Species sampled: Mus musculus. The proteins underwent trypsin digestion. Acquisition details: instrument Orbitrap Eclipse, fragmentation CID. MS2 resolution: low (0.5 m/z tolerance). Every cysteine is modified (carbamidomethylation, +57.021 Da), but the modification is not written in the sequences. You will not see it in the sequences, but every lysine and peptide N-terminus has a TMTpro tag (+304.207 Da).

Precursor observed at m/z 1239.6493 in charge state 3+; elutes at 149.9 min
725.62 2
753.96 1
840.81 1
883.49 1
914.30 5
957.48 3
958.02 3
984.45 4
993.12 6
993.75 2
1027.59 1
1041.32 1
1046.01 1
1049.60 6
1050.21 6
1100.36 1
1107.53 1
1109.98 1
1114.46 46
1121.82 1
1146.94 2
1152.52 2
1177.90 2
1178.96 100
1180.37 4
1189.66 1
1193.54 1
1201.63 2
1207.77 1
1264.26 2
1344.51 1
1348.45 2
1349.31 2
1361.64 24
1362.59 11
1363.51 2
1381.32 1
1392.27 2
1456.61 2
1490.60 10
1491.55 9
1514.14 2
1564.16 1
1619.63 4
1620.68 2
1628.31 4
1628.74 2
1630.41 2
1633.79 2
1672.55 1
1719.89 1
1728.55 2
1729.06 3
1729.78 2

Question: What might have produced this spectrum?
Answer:
* FLKPLIETEFSALEEPGGESELTESLQD	0.99

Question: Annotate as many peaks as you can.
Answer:
725.62 b7++
914.30 b10++
957.48 b11++
993.12 b12++
1049.60 b13++
1114.46 b14++
1178.96 b15++
1361.64 y13
1362.59 y13 13C
1490.60 y14
1491.55 y14 13C
1619.63 y15
1620.68 y15 13C
1628.31 b24++
1728.55 b26++

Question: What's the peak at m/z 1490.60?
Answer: The ion at m/z 1490.60 is y14, corresponding to the last 14 residues (EPGGESELTESLQD), charge 1+.

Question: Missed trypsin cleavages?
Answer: Zero.